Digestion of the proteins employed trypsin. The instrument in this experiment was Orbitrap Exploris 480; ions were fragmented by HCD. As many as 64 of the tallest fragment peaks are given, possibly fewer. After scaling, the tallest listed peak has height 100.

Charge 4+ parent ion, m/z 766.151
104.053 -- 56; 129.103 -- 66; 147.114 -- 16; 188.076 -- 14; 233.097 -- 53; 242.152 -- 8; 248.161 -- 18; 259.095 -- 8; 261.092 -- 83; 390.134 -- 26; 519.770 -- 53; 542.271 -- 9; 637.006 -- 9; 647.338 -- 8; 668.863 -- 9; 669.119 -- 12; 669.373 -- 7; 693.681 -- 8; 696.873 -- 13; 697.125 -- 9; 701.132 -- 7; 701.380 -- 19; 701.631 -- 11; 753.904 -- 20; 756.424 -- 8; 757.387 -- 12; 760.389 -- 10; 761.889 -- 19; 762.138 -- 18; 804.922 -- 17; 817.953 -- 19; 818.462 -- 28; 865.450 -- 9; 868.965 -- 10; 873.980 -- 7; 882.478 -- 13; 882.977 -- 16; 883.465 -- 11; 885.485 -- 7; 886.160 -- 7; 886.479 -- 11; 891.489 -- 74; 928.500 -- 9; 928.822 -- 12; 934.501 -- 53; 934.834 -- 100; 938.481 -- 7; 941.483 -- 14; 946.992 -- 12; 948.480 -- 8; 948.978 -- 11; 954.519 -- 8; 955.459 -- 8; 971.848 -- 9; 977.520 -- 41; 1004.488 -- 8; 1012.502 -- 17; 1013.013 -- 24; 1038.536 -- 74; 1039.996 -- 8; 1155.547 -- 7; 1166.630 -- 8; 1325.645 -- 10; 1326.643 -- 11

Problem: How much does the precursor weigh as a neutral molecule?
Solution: (m/z − 1.00728) × 4 = 3060.575 Da.

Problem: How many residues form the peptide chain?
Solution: It contains 27 residues.

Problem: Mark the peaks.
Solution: y1 +K = 147.114, y2 +T = 248.161, y4 +YM = 542.271, y8 = 941.483, y9 +P = 1038.536, y9²⁺ = 519.770, y10 +K = 1166.630, y14²⁺ = 804.922, y15²⁺ +K = 868.965, y18³⁺ +VGL = 669.373, y24³⁺ = 891.489, y24⁴⁺ = 668.863, y25³⁺ +E = 934.501, y25⁴⁺ = 701.132, y26³⁺ +E = 977.520, b2 +ME = 261.092, b3 +E = 390.134, b10 = 1155.547, b12 +GL = 1325.645, b17²⁺ = 948.480, y1-H2O = 129.103, y13-H2O²⁺ = 760.389, a2 = 233.097, prec-NH3⁴⁺ = 761.889, int EE = 259.095, M immonium = 104.053, y24⁴⁺+i = 669.119, y25⁴⁺+i = 701.380, y25⁴⁺+2i = 701.631, prec-NH3⁴⁺+i = 762.138, y25³⁺+i = 934.834, b17²⁺+i = 948.978, b12+i = 1326.643

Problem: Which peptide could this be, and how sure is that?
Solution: MEEPMRPQGVGLKAEELKPGQTLYMTK
Estimated probability: 99%
Close rivals: none